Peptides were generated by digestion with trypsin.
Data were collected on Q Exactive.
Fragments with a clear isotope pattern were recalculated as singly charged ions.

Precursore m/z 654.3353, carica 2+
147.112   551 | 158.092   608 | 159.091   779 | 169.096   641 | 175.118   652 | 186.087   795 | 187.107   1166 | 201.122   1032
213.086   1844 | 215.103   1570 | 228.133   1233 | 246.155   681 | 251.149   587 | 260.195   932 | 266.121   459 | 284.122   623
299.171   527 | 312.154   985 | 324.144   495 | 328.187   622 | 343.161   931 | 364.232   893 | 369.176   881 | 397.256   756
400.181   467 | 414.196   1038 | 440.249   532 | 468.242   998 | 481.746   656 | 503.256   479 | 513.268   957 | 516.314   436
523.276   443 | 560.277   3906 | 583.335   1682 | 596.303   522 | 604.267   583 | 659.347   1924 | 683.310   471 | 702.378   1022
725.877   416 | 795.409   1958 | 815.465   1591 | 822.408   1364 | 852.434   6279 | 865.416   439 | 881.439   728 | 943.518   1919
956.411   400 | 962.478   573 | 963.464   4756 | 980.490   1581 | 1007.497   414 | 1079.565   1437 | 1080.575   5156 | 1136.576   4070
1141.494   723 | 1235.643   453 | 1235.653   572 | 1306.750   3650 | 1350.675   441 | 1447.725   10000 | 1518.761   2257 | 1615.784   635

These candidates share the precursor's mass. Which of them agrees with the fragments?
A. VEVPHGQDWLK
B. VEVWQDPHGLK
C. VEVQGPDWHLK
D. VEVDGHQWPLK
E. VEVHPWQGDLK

Final answer: C, VEVQGPDWHLK. Count of matched b and y ions: 5 for A, 5 for B, 10 for C, 5 for D and 5 for E.

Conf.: good, 90%
Peak labels:
147.112: y1
260.195: y2
397.256: y3
583.335: y4
795.409: y6
852.434: y7
980.490: y8
1079.565: y9
328.187: b3
513.268: b5
962.478: y8-H2O
963.464: y8-NH3
481.746: y8-H2O²⁺
596.303: y10-NH3²⁺
201.122: a2
414.196: EVQG internal
159.091: imm. W